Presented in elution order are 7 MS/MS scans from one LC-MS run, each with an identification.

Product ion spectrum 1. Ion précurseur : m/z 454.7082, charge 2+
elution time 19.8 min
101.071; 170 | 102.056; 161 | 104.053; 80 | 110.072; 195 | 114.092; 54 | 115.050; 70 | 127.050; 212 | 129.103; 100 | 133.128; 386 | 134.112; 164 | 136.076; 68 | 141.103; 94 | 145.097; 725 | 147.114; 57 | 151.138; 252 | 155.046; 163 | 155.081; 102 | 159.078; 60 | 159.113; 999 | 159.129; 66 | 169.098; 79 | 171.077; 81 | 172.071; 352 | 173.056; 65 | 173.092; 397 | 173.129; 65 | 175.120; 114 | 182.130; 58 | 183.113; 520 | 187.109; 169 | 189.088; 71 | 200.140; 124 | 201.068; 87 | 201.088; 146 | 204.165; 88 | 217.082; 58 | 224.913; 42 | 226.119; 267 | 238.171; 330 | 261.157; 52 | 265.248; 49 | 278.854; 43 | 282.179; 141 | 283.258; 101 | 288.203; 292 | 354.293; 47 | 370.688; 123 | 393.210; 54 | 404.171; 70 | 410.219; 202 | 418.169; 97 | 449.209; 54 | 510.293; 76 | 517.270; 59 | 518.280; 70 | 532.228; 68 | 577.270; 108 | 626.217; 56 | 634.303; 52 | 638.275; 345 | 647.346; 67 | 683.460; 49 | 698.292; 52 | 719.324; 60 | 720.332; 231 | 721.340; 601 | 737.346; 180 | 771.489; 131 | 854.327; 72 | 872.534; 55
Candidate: GNVC[+125.0477]GDSK[+4.0251] (prob. 90%)
Protein: Elongation factor 1-alpha 2 (EEF1A2, Q05639)
Assignments: 133.128: y1-H2O, 172.071: b2, 638.275: y5, 238.171: y2, 151.138: y1, 410.219: y4, 737.346: y6, 134.112: y1-NH3, 155.046: b2-NH3

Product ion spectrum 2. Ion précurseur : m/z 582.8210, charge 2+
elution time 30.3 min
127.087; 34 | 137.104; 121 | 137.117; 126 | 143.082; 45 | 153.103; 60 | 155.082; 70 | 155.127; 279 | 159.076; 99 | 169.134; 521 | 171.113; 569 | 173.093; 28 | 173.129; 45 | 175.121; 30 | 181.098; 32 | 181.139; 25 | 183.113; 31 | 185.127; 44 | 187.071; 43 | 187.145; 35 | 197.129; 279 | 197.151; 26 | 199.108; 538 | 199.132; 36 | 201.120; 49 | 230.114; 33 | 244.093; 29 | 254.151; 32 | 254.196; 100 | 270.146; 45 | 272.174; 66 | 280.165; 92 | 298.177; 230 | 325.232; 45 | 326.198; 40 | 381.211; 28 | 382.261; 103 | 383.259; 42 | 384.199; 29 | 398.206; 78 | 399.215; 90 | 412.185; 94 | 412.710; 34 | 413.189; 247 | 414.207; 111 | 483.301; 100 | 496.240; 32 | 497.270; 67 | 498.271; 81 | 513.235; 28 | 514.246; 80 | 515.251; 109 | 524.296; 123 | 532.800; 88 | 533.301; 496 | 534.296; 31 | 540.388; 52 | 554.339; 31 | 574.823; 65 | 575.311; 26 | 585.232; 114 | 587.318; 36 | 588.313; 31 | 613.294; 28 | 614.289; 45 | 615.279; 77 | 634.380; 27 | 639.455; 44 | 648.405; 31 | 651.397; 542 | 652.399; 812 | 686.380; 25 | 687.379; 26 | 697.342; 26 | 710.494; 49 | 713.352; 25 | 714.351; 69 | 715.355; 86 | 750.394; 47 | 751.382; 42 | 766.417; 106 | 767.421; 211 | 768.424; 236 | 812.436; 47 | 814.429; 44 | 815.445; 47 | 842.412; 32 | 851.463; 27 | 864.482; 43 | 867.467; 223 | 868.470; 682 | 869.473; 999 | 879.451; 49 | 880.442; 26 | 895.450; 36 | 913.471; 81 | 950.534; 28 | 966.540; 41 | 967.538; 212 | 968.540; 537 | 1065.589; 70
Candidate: TPVTDPATGAVK(+8) (prob. 99%)
Mods: a heavy SILAC label on K12
Explained intensity: 29%
Protein: Very long-chain specific acyl-CoA dehydrogenase, mitochondrial (ACADVL, P49748)
Assignments: 171.113: a2, 651.397: y7, 199.108: b2, 155.127: y1, 298.177: b3, 867.467: y9, 137.117: y1-H2O, 766.417: y8, 382.261: y4, 254.196: y2, 483.301: y5, 280.165: b3-H2O, 514.246: b5, 398.206: int PATGA, 497.270: int PATGAV, 270.146: int PAT, 325.232: y3, 966.540: y10, 326.198: y7(2+), 230.114: int ATG, 496.240: b5-H2O, 181.098: b2-H2O, 554.339: y6, 381.211: b4-H2O

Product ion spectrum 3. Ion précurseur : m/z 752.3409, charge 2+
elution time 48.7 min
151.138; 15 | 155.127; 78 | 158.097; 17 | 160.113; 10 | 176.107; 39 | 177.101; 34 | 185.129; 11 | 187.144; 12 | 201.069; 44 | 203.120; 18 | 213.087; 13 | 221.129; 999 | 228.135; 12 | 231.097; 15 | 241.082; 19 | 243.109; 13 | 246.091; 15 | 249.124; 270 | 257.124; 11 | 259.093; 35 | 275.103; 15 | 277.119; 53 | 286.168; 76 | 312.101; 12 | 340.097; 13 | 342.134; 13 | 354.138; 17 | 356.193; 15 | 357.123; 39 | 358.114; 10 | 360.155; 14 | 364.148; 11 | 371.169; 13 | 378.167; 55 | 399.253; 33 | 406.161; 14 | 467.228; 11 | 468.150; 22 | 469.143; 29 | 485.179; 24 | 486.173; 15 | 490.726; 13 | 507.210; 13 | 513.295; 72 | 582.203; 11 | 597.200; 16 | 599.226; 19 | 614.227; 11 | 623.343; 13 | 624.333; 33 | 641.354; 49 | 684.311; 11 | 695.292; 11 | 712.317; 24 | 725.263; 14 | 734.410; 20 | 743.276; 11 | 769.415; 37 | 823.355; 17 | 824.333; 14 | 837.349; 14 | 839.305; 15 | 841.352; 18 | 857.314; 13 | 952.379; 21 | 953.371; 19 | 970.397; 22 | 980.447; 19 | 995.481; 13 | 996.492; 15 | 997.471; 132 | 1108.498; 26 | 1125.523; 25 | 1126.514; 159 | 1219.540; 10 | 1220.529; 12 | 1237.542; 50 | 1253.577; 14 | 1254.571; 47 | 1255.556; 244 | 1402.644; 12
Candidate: TFEEC[+125.0477]QQNLMK[+8.0142] (prob. 90%)
Protein: E3 SUMO-protein ligase RanBP2 (RANBP2, P49792)
Assignments: 221.129: a2, 249.124: b2, 1255.556: y9, 1126.514: y8, 997.471: y7, 155.127: y1, 286.168: y2, 513.295: y4, 378.167: b3, 277.119: int FE, 1237.542: y9-H2O, 641.354: y5, 357.123: int C[+125.0477]Q, 769.415: y6, 259.093: int EE, 624.333: y5-NH3, 399.253: y3, 1108.498: y8-H2O, 485.179: int C[+125.0477]QQ, 241.082: int EE-H2O, 599.226: int C[+125.0477]QQN, 980.447: y7-NH3, 356.193: int QNL, 231.097: int EE-CO, 406.161: int FEE, 360.155: b3-H2O, 507.210: b4, 490.726: y7-NH3(2+), 371.169: int QQN, 243.109: int QN, 228.135: int NL, 257.124: int QQ, 614.227: int EC[+125.0477]QQ

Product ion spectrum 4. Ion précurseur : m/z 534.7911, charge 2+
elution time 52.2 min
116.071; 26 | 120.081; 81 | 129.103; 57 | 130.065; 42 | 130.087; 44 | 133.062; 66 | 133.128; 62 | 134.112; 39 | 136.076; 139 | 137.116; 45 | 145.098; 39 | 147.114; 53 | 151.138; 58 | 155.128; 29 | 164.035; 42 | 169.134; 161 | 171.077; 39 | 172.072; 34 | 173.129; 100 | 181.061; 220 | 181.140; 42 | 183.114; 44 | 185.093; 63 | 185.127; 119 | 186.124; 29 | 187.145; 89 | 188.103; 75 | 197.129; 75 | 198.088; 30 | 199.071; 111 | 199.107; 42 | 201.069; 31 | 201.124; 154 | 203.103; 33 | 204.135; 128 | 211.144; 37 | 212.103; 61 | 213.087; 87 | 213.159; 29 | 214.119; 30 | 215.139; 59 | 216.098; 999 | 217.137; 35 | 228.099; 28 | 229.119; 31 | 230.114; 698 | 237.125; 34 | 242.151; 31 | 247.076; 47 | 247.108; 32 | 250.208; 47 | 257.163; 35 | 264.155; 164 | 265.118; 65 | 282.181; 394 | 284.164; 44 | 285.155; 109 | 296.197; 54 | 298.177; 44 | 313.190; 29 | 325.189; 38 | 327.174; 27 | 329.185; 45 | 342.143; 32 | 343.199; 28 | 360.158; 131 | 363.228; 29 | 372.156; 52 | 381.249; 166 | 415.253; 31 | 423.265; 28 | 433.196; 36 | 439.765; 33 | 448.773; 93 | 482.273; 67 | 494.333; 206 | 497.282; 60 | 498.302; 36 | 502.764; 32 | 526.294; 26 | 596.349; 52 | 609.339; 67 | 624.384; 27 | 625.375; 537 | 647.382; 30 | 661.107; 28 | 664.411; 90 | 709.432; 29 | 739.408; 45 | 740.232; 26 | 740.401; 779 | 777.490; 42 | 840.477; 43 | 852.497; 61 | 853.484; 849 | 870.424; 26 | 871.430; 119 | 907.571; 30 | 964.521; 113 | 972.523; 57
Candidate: SQIDMLVPR(+10) (prob. 99%)
Mods: a heavy SILAC label on R9
Explained intensity: 52%
Protein: Mitofusin-2 (MFN2, O95140)
Assignments: 216.098: b2, 853.484: y7, 740.401: y6, 625.375: y5, 282.181: y2, 494.333: y4, 381.249: y3, 169.134: int VP-CO, 201.124: int ID-CO, 360.158: int IDM, 185.127: y1, 964.521: y8-NH3, 199.071: b2-NH3, 188.103: a2, 197.129: int VP, 482.273: y8-H2O(2+), 247.076: int DM, 329.185: b3, 229.119: int ID, 242.151: int QI, 198.088: b2-H2O, 313.190: y5(2+), 213.159: int LV

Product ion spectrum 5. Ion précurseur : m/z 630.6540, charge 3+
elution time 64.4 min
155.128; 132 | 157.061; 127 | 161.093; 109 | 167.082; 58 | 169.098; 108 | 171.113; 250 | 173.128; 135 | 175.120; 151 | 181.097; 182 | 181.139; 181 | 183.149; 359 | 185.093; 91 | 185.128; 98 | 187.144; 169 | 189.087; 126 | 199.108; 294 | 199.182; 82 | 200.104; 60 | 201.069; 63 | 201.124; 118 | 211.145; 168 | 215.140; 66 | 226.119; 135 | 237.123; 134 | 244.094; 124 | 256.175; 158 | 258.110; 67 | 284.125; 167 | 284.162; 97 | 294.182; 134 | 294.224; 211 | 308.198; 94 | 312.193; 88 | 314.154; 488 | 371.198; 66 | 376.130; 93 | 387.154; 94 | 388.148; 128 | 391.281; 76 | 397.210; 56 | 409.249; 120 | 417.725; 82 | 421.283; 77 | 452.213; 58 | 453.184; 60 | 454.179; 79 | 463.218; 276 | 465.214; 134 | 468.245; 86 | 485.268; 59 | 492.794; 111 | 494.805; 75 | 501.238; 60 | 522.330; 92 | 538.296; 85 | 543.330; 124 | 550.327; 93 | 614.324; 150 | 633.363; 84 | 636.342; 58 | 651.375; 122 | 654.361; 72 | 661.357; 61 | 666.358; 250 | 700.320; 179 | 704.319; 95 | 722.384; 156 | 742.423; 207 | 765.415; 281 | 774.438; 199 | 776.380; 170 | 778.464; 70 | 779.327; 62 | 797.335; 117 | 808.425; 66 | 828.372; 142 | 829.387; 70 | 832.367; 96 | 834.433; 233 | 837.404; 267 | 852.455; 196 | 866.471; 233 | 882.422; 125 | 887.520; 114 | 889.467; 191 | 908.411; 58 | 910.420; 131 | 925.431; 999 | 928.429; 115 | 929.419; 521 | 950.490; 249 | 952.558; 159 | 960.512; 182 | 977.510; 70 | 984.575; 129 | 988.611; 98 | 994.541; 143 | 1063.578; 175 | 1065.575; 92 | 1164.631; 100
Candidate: TPPLLENSLPQC[+125.0477]YQR[+6.0201] (prob. 90%)
Protein: Zinc transporter 7 (SLC30A7, Q8NEW0)
Assignments: 925.431: y6, 199.108: b2, 765.415: b7, 463.218: y6(2+), 171.113: a2, 834.433: b8-H2O, 852.455: b8, 181.097: b2-H2O, 181.139: y1, 700.320: y4, 828.372: y5, 651.375: b6, 409.249: b4, 308.198: int PPL, 550.327: int PPLLE, 522.330: b5, 633.363: b6-H2O, 454.179: int PQC[+125.0477], 421.283: int PPLL, 908.411: y6-NH3

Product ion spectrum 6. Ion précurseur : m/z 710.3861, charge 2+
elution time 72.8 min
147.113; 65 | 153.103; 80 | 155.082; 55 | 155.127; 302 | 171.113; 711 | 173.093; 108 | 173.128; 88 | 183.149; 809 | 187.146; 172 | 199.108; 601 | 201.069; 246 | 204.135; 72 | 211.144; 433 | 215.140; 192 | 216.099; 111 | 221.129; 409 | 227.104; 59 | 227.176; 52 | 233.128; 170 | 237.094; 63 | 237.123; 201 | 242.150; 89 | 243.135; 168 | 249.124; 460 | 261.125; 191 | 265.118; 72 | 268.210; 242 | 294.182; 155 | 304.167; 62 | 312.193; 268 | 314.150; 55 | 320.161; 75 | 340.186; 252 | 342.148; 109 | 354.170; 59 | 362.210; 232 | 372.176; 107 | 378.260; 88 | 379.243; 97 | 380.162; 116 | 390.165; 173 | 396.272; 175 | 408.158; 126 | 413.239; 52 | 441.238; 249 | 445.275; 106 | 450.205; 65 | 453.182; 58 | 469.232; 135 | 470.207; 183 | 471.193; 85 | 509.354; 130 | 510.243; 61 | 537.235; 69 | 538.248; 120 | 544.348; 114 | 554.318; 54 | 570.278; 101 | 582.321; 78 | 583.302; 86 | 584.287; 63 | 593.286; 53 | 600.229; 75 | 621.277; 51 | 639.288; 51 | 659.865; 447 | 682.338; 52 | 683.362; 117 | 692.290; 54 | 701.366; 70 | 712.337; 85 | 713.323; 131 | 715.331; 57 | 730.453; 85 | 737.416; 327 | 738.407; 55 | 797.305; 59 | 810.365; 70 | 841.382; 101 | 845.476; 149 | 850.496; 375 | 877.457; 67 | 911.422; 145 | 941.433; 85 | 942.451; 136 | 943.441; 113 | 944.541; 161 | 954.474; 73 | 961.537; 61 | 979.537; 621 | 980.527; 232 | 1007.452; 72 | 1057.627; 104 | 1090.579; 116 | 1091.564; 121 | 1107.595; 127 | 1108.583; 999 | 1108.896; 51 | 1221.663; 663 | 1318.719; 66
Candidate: TPLEELC[+125.0477]LQIK[+8.0142] (prob. 90%)
Protein: ATP-dependent DNA/RNA helicase DHX36 (DHX36, Q9H2U1)
Assignments: 1108.583: y8, 183.149: int PL-CO, 171.113: a2, 1221.663: y9, 979.537: y7, 199.108: b2, 659.865: y10(2+), 211.144: int PL, 850.496: y6, 737.416: y5, 155.127: y1, 312.193: b3, 340.186: int PLE, 441.238: b4, 268.210: y2, 215.140: int LE-CO, 470.207: int C[+125.0477]LQ, 396.272: y3, 243.135: int LE, 294.182: b3-H2O, 911.422: b7, 469.232: int PLEE, 509.354: y4, 1091.564: y8-NH3, 683.362: b6, 1090.579: y8-H2O, 342.148: int LC[+125.0477], 372.176: int LEE, 570.278: b5, 379.243: y3-NH3, 242.150: int LQ, 378.260: y3-H2O, 471.193: int ELC[+125.0477], 1318.719: y10, 961.537: y7-H2O, 453.182: int ELC[+125.0477]-H2O, 413.239: a4

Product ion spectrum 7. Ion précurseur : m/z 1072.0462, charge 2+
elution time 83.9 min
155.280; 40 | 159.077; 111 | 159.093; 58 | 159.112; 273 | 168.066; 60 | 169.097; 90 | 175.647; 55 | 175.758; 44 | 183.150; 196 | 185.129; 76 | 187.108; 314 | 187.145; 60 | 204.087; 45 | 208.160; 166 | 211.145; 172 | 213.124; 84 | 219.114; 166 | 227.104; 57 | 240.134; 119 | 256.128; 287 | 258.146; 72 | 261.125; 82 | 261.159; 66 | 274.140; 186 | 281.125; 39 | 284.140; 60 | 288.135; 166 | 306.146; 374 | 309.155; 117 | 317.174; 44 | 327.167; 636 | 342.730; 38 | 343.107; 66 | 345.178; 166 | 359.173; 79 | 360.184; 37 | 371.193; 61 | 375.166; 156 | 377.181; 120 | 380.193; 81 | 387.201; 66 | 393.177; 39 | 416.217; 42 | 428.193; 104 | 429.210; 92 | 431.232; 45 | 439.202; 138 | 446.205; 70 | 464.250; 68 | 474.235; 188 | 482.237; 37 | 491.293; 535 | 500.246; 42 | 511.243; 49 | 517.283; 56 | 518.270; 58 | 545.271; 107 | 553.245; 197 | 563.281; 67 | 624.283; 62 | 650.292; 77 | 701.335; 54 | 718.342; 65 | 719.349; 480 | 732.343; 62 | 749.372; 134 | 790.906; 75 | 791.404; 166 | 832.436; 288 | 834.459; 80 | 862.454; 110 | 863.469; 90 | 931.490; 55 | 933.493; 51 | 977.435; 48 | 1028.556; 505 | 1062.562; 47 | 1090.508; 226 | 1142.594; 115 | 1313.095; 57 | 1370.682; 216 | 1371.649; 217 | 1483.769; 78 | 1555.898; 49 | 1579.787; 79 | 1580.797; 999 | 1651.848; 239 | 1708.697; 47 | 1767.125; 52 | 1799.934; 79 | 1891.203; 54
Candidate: SVSAFAPIC[+125.0477]NPVLC[+125.0477]PWGK[+4.0251] (prob. 90%)
Protein: S-formylglutathione hydrolase (ESD, P10768)
Assignments: 1580.797: y12, 327.167: b4-H2O, 491.293: y4, 1028.556: y8, 719.349: y5, 306.146: int SAF, 187.108: b2, 832.436: y6, 256.128: b3-H2O, 159.112: a2, 553.245: int PIC[+125.0477]N, 183.150: int PI-CO, 474.235: b5-H2O, 274.140: b3, 211.145: int PI, 345.178: b4, 288.135: int SAF-H2O, 219.114: int AF, 208.160: y2, 439.202: int PIC[+125.0477], 749.372: int PIC[+125.0477]NPV, 377.181: int SAFA, 240.134: int VSA-H2O, 1142.594: y9, 159.077: int SA, 545.271: b6-H2O, 169.097: b2-H2O, 790.906: y12(2+), 258.146: int VSA, 563.281: b6, 343.107: int C[+125.0477]N, 387.201: int AFAP, 284.140: int PW, 159.093: Imm-W

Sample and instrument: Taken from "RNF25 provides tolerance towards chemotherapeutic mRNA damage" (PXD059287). This one is from Homo sapiens. SILAC HAP1 lysates (RIPA, 500 mM NaCl, sonication) pooled 1:1:1, acetone precipitated, trypsin digested; diGly antibody or TiO2 enrichment, SCX fractionation, StageTips; nanoLC C18 55 cm, DDA top15 HCD on Orbitrap. The sample: strain: HAP1; material: cells; dose: 5 µM; time: 4 hours; extract: diGly (ubiquitin remnant) peptide enrichment. Digestion enzyme: trypsin. Mass spectrometer Q Exactive Plus, fragmentation HCD.